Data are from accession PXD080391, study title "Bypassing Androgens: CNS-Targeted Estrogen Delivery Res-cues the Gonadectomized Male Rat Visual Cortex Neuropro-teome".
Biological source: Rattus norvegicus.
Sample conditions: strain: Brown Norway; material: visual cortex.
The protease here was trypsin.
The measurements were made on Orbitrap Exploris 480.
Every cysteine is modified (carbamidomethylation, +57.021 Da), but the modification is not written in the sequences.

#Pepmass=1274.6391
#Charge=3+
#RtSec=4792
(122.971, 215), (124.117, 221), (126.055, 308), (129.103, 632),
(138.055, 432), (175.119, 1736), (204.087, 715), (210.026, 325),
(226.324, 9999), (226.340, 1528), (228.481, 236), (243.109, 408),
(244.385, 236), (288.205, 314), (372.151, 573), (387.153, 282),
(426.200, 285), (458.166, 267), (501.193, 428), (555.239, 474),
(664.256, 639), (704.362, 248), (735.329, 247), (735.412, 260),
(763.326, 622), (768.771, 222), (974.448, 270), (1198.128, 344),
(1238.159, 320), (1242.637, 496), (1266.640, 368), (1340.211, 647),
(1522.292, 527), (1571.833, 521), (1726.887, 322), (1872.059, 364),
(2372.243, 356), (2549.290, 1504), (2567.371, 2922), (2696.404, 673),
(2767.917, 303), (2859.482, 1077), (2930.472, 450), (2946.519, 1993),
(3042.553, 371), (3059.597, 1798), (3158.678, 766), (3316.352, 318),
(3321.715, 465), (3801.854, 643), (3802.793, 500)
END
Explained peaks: y22 = 2567.371, y25 = 2946.519, y26 = 3059.597, y1 = 175.119, y24 = 2859.482, y27 = 3158.678, y23 = 2696.404, y23-NH3²⁺ = 1340.211, b6 = 664.256, b7 = 763.326, b4 = 372.151, y28 = 3321.715, b5 = 501.193, b3 = 243.109, y26-NH3 = 3042.553, y16 = 1872.059, int(QEE) = 387.153, a7 = 735.329
Rank 1: GGQEEYVLSYEPVNQQEVNYTRPVIILGPMKDR
Certainty: 90%
Modifications: none; Elemental formula: C169H265N45O54S; Monoisotopic mass: 3820.9094 Da; Error: -3.6 ppm; Matched intensity: 40%; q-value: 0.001; Measured neutral mass: 3820.895 Da